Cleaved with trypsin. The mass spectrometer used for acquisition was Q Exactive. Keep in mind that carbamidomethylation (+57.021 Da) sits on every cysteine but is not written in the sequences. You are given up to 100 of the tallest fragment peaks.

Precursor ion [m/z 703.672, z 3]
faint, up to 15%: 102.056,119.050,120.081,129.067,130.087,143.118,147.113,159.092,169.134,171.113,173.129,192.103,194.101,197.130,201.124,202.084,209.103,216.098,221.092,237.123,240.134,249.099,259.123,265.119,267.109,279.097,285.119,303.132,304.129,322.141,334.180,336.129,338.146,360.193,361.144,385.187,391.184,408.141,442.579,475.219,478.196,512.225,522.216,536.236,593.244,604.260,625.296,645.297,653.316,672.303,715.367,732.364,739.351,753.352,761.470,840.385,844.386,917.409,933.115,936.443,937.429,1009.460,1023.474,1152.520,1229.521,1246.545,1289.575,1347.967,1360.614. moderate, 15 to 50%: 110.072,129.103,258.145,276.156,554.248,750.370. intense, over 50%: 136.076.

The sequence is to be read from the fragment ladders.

The precursor at m/z 703.672 with charge 3+ has a neutral mass of 2107.994 Da.

Start at 19.018 (water plus a proton) and follow the y series from the C-terminus:
y1 147.113: +128.095 = K
y2 276.156: +129.043 = E
y3 391.184: +115.028 = D
y4 554.248: +163.064 = Y
y5 653.316: +99.068 = V
y6 750.370: +97.054 = P
y7 936.443: +186.073 = W
y8 1023.474: +87.031 = S
y9 1152.520: +129.046 = E
y10 1289.575: +137.055 = H
y11 1360.614: +71.039 = A
Remainder from the last y ion to MH+: 748.39 = a gap, left open

b series | from N-terminus | start H+ (1.007):
b2 171.113: +170.106 = a gap that fits A + V, or G + L/I (order open)
b3 334.180: +163.067 = Y

The complement of y 1360.614 lies 415.21 from b 334.180: a gap, left open

Sequence with mass gaps: (170.106 Da)Y(415.21 Da)AHESWPVYDEK.

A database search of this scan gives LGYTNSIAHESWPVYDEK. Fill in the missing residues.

170.106: LG, 170.106 by calculation
415.21: TNSI, 415.207 by calculation
Its calculated mass is 2107.985 Da, and the precursor gives 2107.994.

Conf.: 99%
Peak identities: {"102.056": "imm E", "110.072": "imm H", "129.103": "y1-18", "130.087": "y1-17", "136.076": "imm Y", "143.118": "a2", "147.113": "y1", "159.092": "imm W", "169.134": "int PV-28", "171.113": "b2", "173.129": "int SI-28", "197.130": "int PV", "201.124": "int SI", "202.084": "int NS", "209.103": "int AH", "216.098": "int TN", "221.092": "int GY", "237.123": "int YT-28", "249.099": "int HE-18", "258.145": "y2-18", "265.119": "int YT", "267.109": "int HE", "276.156": "y2", "279.097": "int YD", "285.119": "int TNS-18", "303.132": "int TNS", "304.129": "int GYT-18", "322.141": "int GYT", "334.180": "b3", "338.146": "int AHE", "360.193": "int PVY", "391.184": "y3", "408.141": "int YDE", "475.219": "int PVYD", "536.236": "y4-18", "554.248": "y4", "604.260": "int PVYDE", "645.297": "y10(2+)", "653.316": "y5", "672.303": "y11-17(2+)", "732.364": "b7-17", "750.370": "y6", "936.443": "y7", "1023.474": "y8", "1152.520": "y9", "1289.575": "y10", "1360.614": "y11"}